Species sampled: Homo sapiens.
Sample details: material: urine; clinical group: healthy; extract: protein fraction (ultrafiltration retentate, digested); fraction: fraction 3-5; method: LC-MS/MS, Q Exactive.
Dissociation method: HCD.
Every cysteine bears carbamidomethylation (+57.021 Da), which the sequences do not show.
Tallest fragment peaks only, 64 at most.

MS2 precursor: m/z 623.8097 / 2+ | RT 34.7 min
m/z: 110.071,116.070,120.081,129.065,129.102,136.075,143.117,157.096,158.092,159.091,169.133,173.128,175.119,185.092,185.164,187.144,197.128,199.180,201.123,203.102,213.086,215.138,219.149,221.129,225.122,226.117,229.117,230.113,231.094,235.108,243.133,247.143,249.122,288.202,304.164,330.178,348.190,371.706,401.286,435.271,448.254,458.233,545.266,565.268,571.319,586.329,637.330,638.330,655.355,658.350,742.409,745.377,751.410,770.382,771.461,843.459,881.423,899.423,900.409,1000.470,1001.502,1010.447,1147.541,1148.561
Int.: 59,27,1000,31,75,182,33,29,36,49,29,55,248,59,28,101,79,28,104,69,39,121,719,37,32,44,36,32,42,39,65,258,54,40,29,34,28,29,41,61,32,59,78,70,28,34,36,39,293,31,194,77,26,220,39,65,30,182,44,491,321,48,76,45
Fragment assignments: y1 (175.119) | y2 (288.202) | y3 (435.271) | y5 (655.355) | y6 (770.382) | y7 (899.423) | y8 (1000.470) | y9 (1147.541) | b2 (247.143) | b3 (348.190) | y1-NH3 (158.092) | y5-NH3 (638.330) | y9-H2O++ (565.268) | b3-H2O (330.178) | a2 (219.149) | FT-CO internal (221.129) | FT internal (249.122) | imm. F (120.081) | imm. Y (136.075)
Best candidate: VFTEDGYFLR (confidence 0.99)
Molecular formula: C59H83N13O17; Calculated mass: 1245.6030 Da; Cleavages seen: 8 of 9; From protein: NHL repeat-containing protein 3 (NHLRC3, Q5JS37); Residues: 89-98